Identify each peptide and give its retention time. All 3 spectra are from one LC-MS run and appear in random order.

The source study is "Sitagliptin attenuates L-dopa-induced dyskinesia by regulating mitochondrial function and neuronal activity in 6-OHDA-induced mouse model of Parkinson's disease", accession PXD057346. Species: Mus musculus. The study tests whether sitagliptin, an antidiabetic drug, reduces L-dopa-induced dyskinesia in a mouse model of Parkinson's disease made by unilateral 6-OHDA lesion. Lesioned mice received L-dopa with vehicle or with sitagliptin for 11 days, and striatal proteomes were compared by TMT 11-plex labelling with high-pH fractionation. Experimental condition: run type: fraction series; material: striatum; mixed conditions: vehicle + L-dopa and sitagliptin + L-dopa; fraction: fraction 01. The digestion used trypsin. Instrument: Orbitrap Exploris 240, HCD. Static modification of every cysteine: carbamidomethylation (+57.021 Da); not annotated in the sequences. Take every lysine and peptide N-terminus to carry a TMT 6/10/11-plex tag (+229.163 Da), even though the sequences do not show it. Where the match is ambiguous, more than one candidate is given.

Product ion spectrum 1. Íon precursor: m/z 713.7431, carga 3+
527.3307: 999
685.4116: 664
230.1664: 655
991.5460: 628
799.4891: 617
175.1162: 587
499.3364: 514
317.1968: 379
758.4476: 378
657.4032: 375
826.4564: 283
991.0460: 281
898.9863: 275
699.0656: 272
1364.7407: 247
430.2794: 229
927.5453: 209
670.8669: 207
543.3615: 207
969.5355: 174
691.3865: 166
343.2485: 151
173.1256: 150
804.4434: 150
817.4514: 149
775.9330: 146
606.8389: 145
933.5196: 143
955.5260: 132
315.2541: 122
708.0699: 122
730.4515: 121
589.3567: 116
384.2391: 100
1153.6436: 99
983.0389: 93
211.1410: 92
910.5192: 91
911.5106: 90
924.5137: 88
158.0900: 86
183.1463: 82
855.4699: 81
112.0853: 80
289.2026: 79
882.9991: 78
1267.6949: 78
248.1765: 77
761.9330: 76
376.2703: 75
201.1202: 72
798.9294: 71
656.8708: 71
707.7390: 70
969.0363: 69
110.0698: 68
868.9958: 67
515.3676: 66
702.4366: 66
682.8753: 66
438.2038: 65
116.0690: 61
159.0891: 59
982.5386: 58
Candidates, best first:
1. LSINTPNSRQPLTITVR (confidence 99%)
Explained peaks: 112.0853 R-17 immonium; 158.0900 y1-17; 173.1256 internal SI-28; 175.1162 y1; 183.1463 internal PL-28; 201.1202 internal SI; 211.1410 internal PL; 230.1664 tag ion; 315.2541 a1; 343.2485 b1; 430.2794 b2; 515.3676 a3; 543.3615 b3; 589.3567 y5; 606.8389 b9^2; 657.4032 b4; 670.8669 b10^2; 682.8753 y12-17^2; 685.4116 y6-17; 691.3865 y12^2; 702.4366 y6; 707.7390 parent-18^3; 708.0699 parent-17^3; 730.4515 a5; 758.4476 b5; 775.9330 b12^2; 798.9294 y14^2; 799.4891 y7; 817.4514 b13-18^2; 826.4564 b13^2; 855.4699 y15^2; 882.9991 b14^2; 898.9863 y16^2; 910.5192 y8-17; 924.5137 b15-18^2; 927.5453 y8; 933.5196 b15^2; 969.5355 b7; 1153.6436 y10-17; 1267.6949 y11-17; 1364.7407 y12-17
RT: 61.7 min

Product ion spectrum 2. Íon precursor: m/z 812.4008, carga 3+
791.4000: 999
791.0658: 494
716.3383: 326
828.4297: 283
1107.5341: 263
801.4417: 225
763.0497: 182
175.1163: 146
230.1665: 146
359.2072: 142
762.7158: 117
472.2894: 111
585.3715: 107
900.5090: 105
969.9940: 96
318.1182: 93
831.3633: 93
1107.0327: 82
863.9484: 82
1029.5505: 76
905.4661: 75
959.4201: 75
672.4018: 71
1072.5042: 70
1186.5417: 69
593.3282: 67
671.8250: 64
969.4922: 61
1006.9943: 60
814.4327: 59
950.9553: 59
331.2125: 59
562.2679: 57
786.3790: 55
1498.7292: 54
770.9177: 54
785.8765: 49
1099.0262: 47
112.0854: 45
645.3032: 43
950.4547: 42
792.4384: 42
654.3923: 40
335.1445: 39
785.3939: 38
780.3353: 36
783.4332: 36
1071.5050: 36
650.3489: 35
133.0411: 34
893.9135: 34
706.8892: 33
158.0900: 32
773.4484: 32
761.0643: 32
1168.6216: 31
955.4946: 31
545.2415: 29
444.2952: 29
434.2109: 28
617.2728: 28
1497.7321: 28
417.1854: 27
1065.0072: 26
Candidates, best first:
1. EILSEVERNLQDAM(ox)QVCR (confidence 99%)
Explained peaks: 112.0854 R-17 immonium; 133.0411 C(cam) immonium; 158.0900 y1-17; 175.1163 y1; 230.1665 tag ion; 318.1182 y2-17; 331.2125 a1; 335.1445 y2; 359.2072 b1; 417.1854 y3-17; 434.2109 y3; 444.2952 a2; 472.2894 b2; 545.2415 y4-17; 562.2679 y4; 585.3715 b3; 593.3282 b8^2; 645.3032 y5-64; 650.3489 b9^2; 654.3923 b4-18; 672.4018 b4; 706.8892 b10^2; 716.3383 y6-64; 770.9177 b11^2; 773.4484 a5; 780.3353 y6; 783.4332 b5-18; 791.0658 parent-64^3; 791.4000 parent-64^3 isotope; 801.4417 b5; 828.4297 b12^2; 831.3633 y7-64; 863.9484 b13^2; 900.5090 b6; 959.4201 y8-64; 1029.5505 b7; 1072.5042 y9-64; 1168.6216 b8-17; 1186.5417 y10-64
RT: 81.9 min

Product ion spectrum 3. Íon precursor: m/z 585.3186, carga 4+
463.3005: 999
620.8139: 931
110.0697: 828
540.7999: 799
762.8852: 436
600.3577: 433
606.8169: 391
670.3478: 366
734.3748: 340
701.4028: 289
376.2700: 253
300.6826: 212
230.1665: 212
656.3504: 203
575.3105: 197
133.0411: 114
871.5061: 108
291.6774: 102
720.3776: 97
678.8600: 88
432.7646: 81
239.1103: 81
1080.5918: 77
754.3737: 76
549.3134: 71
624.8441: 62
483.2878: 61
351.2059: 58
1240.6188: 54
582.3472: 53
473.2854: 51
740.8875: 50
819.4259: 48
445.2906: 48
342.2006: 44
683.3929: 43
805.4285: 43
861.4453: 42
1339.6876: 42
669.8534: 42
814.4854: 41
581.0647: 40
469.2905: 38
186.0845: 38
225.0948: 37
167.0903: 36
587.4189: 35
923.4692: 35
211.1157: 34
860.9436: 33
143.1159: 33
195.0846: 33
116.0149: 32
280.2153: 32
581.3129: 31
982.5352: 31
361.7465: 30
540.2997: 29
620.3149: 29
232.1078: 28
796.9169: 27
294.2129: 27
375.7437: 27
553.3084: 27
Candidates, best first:
1. KYNTDCVQGLTHSK (confidence 99%)
Explained peaks: 110.0697 H immonium; 133.0411 C(cam) immonium; 186.0845 internal QG; 211.1157 internal TH-28; 225.0948 internal HS; 230.1665 tag ion; 239.1103 internal TH; 291.6774 y3-18^2; 294.2129 b1^2; 300.6826 y3^2; 342.2006 y4-18^2; 351.2059 y4^2; 375.7437 b2^2; 376.2700 y1; 432.7646 b3^2; 445.2906 y2-18; 463.3005 y2; 483.2878 b4^2; 540.7999 b5^2; 581.0647 parent-17^4; 581.3129 parent-17^4 isotope; 582.3472 y3-18; 587.4189 b1; 600.3577 y3; 620.8139 b6^2; 670.3478 b7^2; 683.3929 y4-18; 701.4028 y4; 734.3748 b8^2; 754.3737 b9-17^2; 762.8852 b9^2; 814.4854 y5; 819.4259 b10^2; 860.9436 b11-18^2; 861.4453 b11-17^2; 871.5061 y6; 982.5352 y7-17; 1080.5918 b5; 1240.6188 b6; 1339.6876 b7
RT: 36.8 min